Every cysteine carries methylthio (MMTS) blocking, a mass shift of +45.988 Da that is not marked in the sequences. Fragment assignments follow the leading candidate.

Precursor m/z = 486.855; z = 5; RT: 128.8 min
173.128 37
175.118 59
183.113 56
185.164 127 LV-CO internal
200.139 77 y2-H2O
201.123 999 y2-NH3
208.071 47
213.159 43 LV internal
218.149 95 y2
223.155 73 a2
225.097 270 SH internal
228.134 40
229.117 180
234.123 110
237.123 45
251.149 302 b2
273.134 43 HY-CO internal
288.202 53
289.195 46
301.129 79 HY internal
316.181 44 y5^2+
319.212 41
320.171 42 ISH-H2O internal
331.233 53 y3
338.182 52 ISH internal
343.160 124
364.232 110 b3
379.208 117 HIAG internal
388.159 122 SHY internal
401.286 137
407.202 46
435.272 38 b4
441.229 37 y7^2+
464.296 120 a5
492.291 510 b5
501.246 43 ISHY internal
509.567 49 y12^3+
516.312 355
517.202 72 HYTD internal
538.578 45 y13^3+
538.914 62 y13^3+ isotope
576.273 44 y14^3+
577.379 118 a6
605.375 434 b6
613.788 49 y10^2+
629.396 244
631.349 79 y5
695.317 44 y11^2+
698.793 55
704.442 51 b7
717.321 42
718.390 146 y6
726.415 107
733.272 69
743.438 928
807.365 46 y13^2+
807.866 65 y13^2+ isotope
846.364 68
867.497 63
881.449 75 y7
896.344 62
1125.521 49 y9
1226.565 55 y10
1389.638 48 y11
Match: IHIAGLVISHYTDEYSHYLAK (confident)
Modifications: none | Formula: C113H168N28O32 | Calculated monoisotopic mass: 2429.2379 Da | Intensity explained: 62% | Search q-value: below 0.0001 | Protein match: Multifunctional protein URA2 (URA2, P07259) | Protein's organism: Saccharomyces cerevisiae

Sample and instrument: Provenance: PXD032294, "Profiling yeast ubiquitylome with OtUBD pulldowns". Sample organism: Saccharomyces cerevisiae. Sample conditions: material: whole cell lysate, affinity pulldown eluate; medium: YPD; time: mid-exponential phase. Protease used: trypsin. Instrument for these spectra: Q Exactive.